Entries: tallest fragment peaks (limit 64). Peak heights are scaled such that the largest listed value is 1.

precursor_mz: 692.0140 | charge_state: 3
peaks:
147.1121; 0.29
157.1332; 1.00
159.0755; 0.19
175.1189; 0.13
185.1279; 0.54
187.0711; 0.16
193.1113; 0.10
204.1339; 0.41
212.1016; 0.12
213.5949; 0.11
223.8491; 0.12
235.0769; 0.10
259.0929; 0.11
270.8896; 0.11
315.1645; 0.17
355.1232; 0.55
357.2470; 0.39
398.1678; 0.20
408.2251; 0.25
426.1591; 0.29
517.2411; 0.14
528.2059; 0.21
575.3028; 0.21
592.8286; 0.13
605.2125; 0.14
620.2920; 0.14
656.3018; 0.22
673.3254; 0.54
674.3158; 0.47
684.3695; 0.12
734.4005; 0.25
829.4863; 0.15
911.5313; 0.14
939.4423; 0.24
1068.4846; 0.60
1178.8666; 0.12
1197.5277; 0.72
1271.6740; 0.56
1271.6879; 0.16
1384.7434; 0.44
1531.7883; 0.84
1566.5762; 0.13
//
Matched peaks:
y1: 147.1121
a2: 159.0755
b2: 187.0711
b4-18: 355.1232
y3: 357.2470
b5-18: 426.1591
y11^2+: 592.8286
y13-17^2+: 684.3695
y12: 1271.6740
y13: 1384.7434
y14: 1531.7883
Best hit: EGADAVM(ox)LSGETAHGKFPLK
Confidence: 90%
Theoretical neutral mass: 2073.0201 Da | Intensity explained: 33% | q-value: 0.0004 | Observed mass: 2073.020 Da | Residues whose order the peaks leave open: E1-G2, A3-V6, G10-F17, P18-L19

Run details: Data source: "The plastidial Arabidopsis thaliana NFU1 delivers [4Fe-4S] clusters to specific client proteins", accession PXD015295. Sampled organism(s): Arabidopsis thaliana. The study examines which chloroplast iron-sulfur proteins receive [4Fe-4S] clusters from the Arabidopsis transfer protein NFU1. Conditions of this sample: material: seedlings; time: 14 days; extract: anti-GFP co-immunoprecipitate. Protease used: trypsin. The mass spectrometer used for acquisition was Q Exactive. The software merged each recognised isotope cluster into one peak at charge 1.